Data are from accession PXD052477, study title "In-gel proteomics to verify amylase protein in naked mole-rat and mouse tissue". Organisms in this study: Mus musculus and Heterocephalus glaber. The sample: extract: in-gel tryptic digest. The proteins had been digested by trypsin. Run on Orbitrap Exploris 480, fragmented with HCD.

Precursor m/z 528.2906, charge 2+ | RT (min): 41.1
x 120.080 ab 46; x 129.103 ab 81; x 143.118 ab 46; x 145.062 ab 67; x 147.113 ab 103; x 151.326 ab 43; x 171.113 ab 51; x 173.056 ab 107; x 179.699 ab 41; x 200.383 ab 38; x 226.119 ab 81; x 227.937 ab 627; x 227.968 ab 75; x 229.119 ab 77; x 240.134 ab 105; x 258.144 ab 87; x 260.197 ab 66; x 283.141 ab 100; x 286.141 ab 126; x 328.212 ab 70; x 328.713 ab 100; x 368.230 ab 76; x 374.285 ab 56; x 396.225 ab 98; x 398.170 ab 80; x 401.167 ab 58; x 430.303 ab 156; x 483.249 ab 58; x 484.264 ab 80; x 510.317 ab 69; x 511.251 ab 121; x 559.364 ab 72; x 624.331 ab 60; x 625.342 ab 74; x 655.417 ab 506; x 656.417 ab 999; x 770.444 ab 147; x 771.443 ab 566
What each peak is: y1 +K 147.11 | y2 +L 260.20 | y4 +GL 430.30 | y6 +PQ 655.42 | y6++ 328.21 | y7 +D 770.44 | b2 +DG 173.06 | b3 +I 286.14 | b4 +D 401.17 | y1-H2O 129.10 | a2 145.06 | a3 258.14 | internal PQG 283.14 | internal PQGL 396.23 | internal DPQG 398.17
Call: DGIDPQGLLK (0.99)
Modifications: none | Elemental formula: C46H78N12O16 | Calculated mass: 1054.5659 Da | Error: +0.7 ppm | Intensity explained: 34% | Bond coverage: 6 of 9 | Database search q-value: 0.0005 | Source protein: Regucalcin (Rgn, A0AAX6QAM2) | Organism: Heterocephalus glaber